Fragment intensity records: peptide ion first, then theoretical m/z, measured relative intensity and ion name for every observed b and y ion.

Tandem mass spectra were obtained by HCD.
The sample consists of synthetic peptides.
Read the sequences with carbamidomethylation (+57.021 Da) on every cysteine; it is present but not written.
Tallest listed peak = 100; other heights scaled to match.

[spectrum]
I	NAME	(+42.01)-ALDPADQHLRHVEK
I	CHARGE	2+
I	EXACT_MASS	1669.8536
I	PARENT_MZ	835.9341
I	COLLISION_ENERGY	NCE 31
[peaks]
• 147.113[3] y1
• 227.139[9] b2
• 276.155[6] y2
• 342.166[4] b3
• 375.224[4] y3
• 439.219[2] b4
• 512.283[5] y4
• 523.796[13] y8²⁺
• 580.296[3] b10²⁺
• 581.310[4] y9²⁺
• 616.828[2] y10²⁺
• 648.826[10] b11²⁺
• 665.355[100] y11²⁺
• 668.384[9] y5
• 698.360[6] b12²⁺
• 722.868[6] y12²⁺
• 762.881[9] b13²⁺
• 779.410[3] y13²⁺
• 781.468[6] y6
• 890.400[3] b8
• 918.527[7] y7
• 1003.484[2] b9
• 1046.585[7] y8
• 1159.585[5] b10
• 1161.612[4] y9
• 1232.649[3] y10
• 1296.644[2] b11
• 1329.702[13] y11
• 1395.713[1] b12
• 1444.729[2] y12

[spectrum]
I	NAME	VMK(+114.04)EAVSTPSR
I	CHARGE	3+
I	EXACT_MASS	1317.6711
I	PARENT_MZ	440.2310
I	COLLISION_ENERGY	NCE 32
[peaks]
• 175.119[29] y1
• 180.106[13] y3²⁺
• 231.116[6] b2
• 262.151[7] y2
• 359.204[77] y3
• 460.251[22] y4
• 473.254[6] b3
• 529.271[10] b9²⁺
• 544.788[3] y9²⁺
• 547.283[100] y5
• 646.352[14] y6
• 673.334[21] b5
• 717.389[8] y7
• 772.402[5] b6
• 846.432[8] y8
• 859.434[2] b7

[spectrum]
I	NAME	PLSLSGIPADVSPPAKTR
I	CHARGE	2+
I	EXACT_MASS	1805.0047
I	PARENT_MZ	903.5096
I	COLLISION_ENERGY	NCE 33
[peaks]
• 175.119[3] y1
• 211.144[7] b2
• 276.167[1] y2
• 298.176[13] b3
• 411.260[2] b4
• 498.292[2] b5
• 555.314[7] b6
• 569.814[3] y11²⁺
• 572.352[2] y5
• 668.398[4] b7
• 669.404[11] y6
• 756.436[6] y7
• 855.505[19] y8
• 970.532[4] y9
• 1041.569[3] y10
• 1138.621[100] y11
• 1251.706[4] y12
• 1308.727[9] y13
• 1395.759[12] y14
• 1508.843[2] y15
• 1595.875[3] y16

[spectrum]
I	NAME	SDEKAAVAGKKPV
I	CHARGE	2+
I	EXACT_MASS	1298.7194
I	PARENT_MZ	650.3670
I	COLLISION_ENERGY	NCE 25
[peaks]
• 203.066[2] b2
• 215.139[100] y2
• 332.109[3] b3
• 343.234[18] y3
• 385.250[2] y8²⁺
• 484.816[11] y10²⁺
• 528.350[9] y5
• 531.241[11] b5
• 543.301[45] b11²⁺
• 549.338[48] y11²⁺
• 591.828[14] b12²⁺
• 599.388[15] y6
• 602.278[7] b6
• 698.456[4] y7
• 701.346[17] b7
• 769.493[10] y8
• 772.384[7] b8
• 829.405[4] b9
• 840.530[12] y9
• 957.500[18] b10
• 1085.595[60] b11

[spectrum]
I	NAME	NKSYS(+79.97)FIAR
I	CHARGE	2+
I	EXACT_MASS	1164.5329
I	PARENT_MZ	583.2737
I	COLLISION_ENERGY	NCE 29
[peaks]
• 175.119[39] y1
• 243.145[71] b2
• 246.156[18] y2
• 330.177[33] b3
• 359.240[11] y3
• 493.241[10] b4
• 506.309[36] y4
• 673.307[15] y5
• 836.370[11] y6
• 923.402[100] y7

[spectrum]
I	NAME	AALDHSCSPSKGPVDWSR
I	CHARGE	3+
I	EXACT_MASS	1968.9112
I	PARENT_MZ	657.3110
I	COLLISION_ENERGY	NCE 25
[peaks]
• 448.230[33] y3
• 731.841[67] y13²⁺
• 759.378[33] y6
• 761.851[67] b15²⁺
• 800.370[67] y14²⁺
• 816.400[100] y7
• 857.884[67] y15²⁺

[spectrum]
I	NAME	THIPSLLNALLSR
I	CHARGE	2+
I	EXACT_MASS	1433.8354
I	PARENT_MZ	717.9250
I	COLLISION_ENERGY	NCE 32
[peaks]
• 175.119[1] y1
• 239.114[81] b2
• 352.198[59] b3
• 542.330[3] y10²⁺
• 598.872[2] y11²⁺
• 673.399[2] y6
• 786.483[2] y7
• 899.567[1] y8
• 986.599[3] y9
• 1083.652[100] y10
• 1196.736[13] y11

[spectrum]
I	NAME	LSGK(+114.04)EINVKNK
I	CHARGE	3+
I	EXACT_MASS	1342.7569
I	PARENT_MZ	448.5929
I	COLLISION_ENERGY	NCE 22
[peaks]
• 147.113[2] y1
• 201.123[12] b2
• 261.156[2] y2
• 301.685[2] y5²⁺
• 358.227[7] y6²⁺
• 389.251[3] y3
• 422.748[1] y7²⁺
• 428.730[1] b7²⁺
• 488.319[3] y4
• 543.817[4] y8²⁺
• 572.328[66] y9²⁺
• 599.333[3] b10²⁺
• 602.362[8] y5
• 615.844[100] y10²⁺
• 629.325[5] b5
• 715.446[1] y6
• 742.409[2] b6
• 844.489[2] y7

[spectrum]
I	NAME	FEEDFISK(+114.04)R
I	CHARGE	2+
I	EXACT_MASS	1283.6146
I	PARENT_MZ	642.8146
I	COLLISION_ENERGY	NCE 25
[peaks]
• 175.119[15] y1
• 277.118[68] b2
• 406.161[11] b3
• 417.257[15] y2
• 504.289[85] y3
• 504.759[15] y7²⁺
• 521.188[24] b4
• 617.373[49] y4
• 668.256[18] b5
• 764.441[38] y5
• 781.340[12] b6
• 879.468[41] y6
• 1008.511[100] y7

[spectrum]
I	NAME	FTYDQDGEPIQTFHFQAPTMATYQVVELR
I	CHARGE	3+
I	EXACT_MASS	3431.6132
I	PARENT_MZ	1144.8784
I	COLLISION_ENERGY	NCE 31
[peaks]
• 175.119[23] y1
• 249.123[43] b2
• 288.203[34] y2
• 417.246[16] y3
• 516.314[16] y4
• 527.214[19] b4
• 615.382[12] y5
• 743.441[19] y6
• 770.299[4] b6
• 906.504[16] y7
• 945.980[12] y16²⁺
• 956.363[11] b8
• 1007.552[27] y8
• 1070.038[4] y18²⁺
• 1078.589[26] y9
• 1209.630[19] y10
• 1239.136[46] y21²⁺
• 1310.677[5] y11
• 1332.168[14] y23²⁺
• 1389.681[14] y24²⁺
• 1407.730[100] y12
• 1478.767[41] y13
• 1606.826[20] y14
• 1753.894[18] y15
• 1890.953[5] y16

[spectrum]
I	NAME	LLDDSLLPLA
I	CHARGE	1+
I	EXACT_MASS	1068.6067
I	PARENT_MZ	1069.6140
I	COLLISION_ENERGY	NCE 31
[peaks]
• 203.139[6] y2
• 227.175[23] b2
• 300.192[49] y3
• 342.202[15] b3
• 413.276[19] y4
• 457.229[24] b4
• 544.261[100] b5
• 657.345[60] b6
• 770.429[7] b7
• 867.482[2] b8

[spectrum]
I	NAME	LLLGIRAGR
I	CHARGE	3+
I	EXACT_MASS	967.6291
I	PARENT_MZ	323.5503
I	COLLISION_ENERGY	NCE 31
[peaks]
• 175.119[6] y1
• 227.175[5] b2
• 232.140[1] y2
• 286.685[2] y5²⁺
• 303.178[8] y3
• 315.196[17] y6²⁺
• 371.738[100] y7²⁺
• 428.280[59] y8²⁺
• 629.384[3] y6